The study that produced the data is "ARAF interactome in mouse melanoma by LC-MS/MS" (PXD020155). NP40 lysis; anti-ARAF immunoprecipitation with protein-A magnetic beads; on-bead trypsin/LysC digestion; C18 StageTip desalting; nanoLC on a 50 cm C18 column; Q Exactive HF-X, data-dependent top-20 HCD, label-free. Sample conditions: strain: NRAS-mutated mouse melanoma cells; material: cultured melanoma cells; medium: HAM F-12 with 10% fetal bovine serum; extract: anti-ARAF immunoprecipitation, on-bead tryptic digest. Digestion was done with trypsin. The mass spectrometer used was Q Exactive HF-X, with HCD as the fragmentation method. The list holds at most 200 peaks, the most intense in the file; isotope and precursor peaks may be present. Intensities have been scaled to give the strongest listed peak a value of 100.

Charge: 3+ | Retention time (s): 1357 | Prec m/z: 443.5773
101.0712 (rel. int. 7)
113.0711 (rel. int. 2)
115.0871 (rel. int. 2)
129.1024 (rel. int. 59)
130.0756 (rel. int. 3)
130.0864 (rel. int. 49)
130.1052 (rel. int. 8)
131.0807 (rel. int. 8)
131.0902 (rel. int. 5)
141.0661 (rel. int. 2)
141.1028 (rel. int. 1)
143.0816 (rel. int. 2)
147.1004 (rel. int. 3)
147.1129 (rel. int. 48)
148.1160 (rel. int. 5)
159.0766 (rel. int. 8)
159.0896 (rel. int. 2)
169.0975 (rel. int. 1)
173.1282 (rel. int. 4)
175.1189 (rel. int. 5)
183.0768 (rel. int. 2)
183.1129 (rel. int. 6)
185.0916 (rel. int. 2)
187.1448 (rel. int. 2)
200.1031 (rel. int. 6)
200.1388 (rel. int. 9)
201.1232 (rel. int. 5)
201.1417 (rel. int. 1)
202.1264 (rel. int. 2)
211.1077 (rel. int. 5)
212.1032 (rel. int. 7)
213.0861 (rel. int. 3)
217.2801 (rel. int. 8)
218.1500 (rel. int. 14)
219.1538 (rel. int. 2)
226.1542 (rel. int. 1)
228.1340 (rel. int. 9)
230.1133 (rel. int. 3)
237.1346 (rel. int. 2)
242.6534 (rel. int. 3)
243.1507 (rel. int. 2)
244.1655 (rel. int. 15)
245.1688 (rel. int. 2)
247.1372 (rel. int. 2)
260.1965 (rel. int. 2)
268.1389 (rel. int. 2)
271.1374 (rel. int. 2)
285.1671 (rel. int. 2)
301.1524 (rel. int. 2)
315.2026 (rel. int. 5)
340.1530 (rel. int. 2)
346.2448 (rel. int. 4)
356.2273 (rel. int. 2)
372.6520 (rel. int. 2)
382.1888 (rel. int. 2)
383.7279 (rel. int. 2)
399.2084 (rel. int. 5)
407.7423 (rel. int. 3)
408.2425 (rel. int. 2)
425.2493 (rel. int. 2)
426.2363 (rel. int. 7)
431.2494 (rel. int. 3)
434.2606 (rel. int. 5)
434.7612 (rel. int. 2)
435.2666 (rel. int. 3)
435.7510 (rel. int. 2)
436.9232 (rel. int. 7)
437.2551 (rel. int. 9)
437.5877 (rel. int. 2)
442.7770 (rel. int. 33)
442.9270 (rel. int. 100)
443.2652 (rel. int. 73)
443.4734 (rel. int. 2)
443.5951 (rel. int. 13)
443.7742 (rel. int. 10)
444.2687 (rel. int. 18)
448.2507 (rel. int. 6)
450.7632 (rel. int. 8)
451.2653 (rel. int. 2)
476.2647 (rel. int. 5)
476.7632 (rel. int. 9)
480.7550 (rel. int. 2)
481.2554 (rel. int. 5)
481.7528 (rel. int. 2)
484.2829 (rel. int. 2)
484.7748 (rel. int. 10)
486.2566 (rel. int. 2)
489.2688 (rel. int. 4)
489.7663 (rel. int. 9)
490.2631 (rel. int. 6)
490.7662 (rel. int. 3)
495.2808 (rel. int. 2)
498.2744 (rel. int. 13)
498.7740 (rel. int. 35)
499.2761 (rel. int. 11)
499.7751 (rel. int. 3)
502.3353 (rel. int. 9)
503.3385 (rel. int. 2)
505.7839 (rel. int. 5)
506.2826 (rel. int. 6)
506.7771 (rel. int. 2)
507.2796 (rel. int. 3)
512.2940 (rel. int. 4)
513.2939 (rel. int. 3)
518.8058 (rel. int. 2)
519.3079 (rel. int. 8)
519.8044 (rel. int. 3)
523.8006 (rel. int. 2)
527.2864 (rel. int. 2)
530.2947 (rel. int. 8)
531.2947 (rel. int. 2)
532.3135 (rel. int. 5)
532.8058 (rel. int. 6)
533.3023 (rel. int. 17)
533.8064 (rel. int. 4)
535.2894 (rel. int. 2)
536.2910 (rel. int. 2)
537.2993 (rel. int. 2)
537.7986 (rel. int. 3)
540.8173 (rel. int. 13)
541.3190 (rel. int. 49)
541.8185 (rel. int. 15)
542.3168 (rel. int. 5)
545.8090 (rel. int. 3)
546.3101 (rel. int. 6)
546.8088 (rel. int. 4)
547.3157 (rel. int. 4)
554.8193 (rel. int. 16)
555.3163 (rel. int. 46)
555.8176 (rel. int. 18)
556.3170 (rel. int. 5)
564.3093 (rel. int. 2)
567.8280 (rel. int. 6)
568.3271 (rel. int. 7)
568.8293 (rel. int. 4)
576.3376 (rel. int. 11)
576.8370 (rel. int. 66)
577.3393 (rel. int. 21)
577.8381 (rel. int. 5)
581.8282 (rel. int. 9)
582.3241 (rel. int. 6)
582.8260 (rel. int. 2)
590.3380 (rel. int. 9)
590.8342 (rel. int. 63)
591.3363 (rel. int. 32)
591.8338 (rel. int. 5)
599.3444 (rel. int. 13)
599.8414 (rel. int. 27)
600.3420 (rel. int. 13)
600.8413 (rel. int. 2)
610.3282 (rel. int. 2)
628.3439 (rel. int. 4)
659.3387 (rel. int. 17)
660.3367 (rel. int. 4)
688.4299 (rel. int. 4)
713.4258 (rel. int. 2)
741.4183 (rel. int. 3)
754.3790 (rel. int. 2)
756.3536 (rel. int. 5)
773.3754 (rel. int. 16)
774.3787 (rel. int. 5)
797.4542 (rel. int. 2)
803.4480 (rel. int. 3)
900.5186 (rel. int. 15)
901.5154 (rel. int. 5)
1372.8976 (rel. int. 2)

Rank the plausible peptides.
ASAAQPDSVGVKAK [99%]

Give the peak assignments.
* 101.0712 = immonium Q
* 129.1024 = y1-H2O+
* 130.0864 = y1-NH3+
* 130.1052 = y1-H2O+ iso1
* 131.0807 = a2+
* 131.0902 = y1-NH3+ iso1
* 141.0661 = b2-H2O+
* 147.1129 = y1+
* 148.1160 = y1+ iso1
* 159.0766 = b2+
* 200.1388 = y2-H2O+
* 201.1232 = y2-NH3+
* 201.1417 = y2-H2O+ iso1
* 202.1264 = y2-NH3+ iso1
* 212.1032 = b3-H2O+
* 218.1500 = y2+
* 219.1538 = y2+ iso1
* 230.1133 = b3+
* 301.1524 = b4+
* 346.2448 = y3+
* 356.2273 = int GVKA
* 450.7632 = y9++
* 451.2653 = y9++ iso1
* 502.3353 = y5+
* 503.3385 = y5+ iso1
* 505.7839 = y10-H2O++
* 506.2826 = y10-NH3++
* 688.4299 = y7+
* 900.5186 = y9+
* 901.5154 = y9+ iso1
Likely co-fragmented peptide: LNESQAPK [z=2] - b2+ 228.1340, y2+ 244.1655, y3+ 315.2026, y5+ 530.2947, y6+ 659.3387, y7+ 773.3754